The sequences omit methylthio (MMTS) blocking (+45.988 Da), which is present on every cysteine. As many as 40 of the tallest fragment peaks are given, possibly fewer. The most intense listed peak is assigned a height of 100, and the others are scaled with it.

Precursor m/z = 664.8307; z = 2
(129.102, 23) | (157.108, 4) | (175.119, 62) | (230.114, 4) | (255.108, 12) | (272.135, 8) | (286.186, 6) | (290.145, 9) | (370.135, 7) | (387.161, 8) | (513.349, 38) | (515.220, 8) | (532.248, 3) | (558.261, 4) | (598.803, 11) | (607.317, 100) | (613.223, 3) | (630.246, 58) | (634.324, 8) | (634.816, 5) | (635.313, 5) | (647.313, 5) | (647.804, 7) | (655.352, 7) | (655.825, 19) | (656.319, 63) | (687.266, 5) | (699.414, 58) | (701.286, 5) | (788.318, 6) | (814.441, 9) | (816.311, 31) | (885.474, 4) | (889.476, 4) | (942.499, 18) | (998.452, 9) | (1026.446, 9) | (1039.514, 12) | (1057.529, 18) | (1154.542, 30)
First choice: DRDGADGEPIKR
Chance of being right: 99%
Bonds covered: 10 of 11 | Precursor neutral mass: 1327.647 Da | Stretches of unproven order: P9-I10
Marked peaks: 157.108: y1-H2O; 175.119: y1; 255.108: b2-NH3; 272.135: b2; 286.186: y2-NH3; 370.135: b3-NH3; 387.161: b3; 513.349: y4; 515.220: b5; 598.803: y11-NH3^2; 607.317: y11^2; 613.223: b6-NH3; 630.246: b6; 655.825: p-H2O^2; 656.319: p-NH3^2; 687.266: b7; 699.414: y6; 788.318: a8; 814.441: y7; 816.311: b8; 885.474: y8; 942.499: y9; 998.452: a10; 1026.446: b10; 1039.514: y10-H2O; 1057.529: y10; 1154.542: b11

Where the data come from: The analysed material came from Marchantia polymorpha. For digestion, trypsin was used. The mass spectrometer used was Orbitrap Exploris 480, with HCD as the fragmentation method.